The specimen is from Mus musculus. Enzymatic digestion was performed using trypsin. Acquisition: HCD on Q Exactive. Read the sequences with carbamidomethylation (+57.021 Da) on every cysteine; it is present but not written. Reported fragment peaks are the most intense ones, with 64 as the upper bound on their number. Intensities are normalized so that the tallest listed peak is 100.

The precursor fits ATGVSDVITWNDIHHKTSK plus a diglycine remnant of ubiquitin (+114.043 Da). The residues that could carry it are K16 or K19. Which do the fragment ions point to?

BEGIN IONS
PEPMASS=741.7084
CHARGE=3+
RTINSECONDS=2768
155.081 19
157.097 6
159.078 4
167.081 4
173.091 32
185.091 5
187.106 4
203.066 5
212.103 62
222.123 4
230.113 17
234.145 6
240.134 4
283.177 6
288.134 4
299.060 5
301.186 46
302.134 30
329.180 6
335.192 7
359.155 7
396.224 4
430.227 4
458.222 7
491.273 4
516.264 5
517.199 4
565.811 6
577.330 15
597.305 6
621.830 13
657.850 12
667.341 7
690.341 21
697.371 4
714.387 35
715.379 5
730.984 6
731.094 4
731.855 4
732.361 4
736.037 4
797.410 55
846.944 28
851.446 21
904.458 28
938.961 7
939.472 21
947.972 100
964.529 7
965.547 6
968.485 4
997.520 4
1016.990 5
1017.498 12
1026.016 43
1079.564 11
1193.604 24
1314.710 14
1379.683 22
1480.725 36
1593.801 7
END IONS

Evidence: y2 at 234.145 and y3 at 335.192. Fits K16. Does not fit K19. The location is K16: ATGVSDVITWNDIHHK[+114.0429]TSK.

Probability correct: 99%
Ions assigned: 947.972 [y15²⁺], 212.103 [b3-H2O], 797.410 [y12²⁺], 301.186 [a4], 1026.016 [y17²⁺], 1480.725 [y11], 714.387 [y5], 173.091 [b2], 302.134 [internal VSD], 904.458 [y14²⁺], 846.944 [y13²⁺], 1193.604 [y9], 1379.683 [y10], 690.341 [y10²⁺], 851.446 [y6], 939.472 [y15-NH3²⁺], 155.081 [b2-H2O], 230.113 [b3], 577.330 [y4], 1017.498 [y17-NH3²⁺], 1079.564 [y8], 359.155 [internal GVSD], 938.961 [y15-H2O²⁺], 1593.801 [y12], 335.192 [y3], 964.529 [y7], 157.097 [internal GV], 234.145 [y2], 597.305 [y9²⁺], 329.180 [b4], 203.066 [internal SD], 997.520 [y16²⁺], 732.361 [y11-NH3²⁺], 736.037 [prec-NH3³⁺], 288.134 [internal TW], 697.371 [y5-NH3], 731.855 [y11-H2O²⁺], 159.078 [internal TG], 187.106 [internal VS]